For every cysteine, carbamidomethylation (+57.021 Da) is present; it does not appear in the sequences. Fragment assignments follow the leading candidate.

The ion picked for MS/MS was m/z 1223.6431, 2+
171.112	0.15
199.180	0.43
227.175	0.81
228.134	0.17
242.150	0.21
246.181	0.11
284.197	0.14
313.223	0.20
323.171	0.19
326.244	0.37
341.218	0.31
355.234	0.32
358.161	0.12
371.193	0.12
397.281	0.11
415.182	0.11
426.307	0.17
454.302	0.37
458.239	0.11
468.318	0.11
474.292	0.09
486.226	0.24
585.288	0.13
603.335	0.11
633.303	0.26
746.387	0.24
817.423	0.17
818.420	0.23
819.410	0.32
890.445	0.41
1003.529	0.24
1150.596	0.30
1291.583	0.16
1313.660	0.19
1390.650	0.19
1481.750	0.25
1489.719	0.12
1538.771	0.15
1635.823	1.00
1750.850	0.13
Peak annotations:
* 246.181 = y2 +VK
* 474.292 = y4 +EV
* 603.335 = y5 +E
* 819.410 = y7 +SE
* 890.445 = y8 +A
* 1003.529 = y9 +I
* 1150.596 = y10 +F
* 1313.660 = y11 +Y
* 1481.750 = y13 +PA
* 1538.771 = y14 +G
* 1635.823 = y15 +P
* 818.420 = y15^2+
* 1750.850 = y16 +D
* 227.175 = b2 +II
* 326.244 = b3 +V
* 397.281 = b4 +A
* 454.302 = b5 +G
* 199.180 = a2
* 426.307 = a5
* 171.112 = internal-VA
* 228.134 = internal-VAG
* 242.150 = internal-AGL
* 284.197 = internal-IVA
* 323.171 = internal-PGPA
* 341.218 = internal-IVAG
* 358.161 = internal-LED
* 371.193 = internal-AGLE
* 415.182 = internal-GLED
* 633.303 = internal-PGPAYF
Peptide call: IIVAGLEDPGPAYFIASEEEVVK (99%)
Molecular formula: C113H176N24O36
Calculated mass: 2445.2679 Da
Precursor error: +1.5 ppm
Share of listed intensity explained: 79%
Cleavages seen: 16 of 22
Measured neutral mass: 2445.272 Da

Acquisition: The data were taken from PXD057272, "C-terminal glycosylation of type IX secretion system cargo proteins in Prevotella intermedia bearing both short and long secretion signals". Sample species: Prevotella intermedia ATCC 25611 = DSM 20706. Conditions of this sample: strain: ATCC 25611; medium: brain-heart infusion and tryptic soy broth with hemin, vitamin K and cysteine; time: 24 h growth. For digestion, trypsin was used. Source instrument: Orbitrap Fusion Lumos.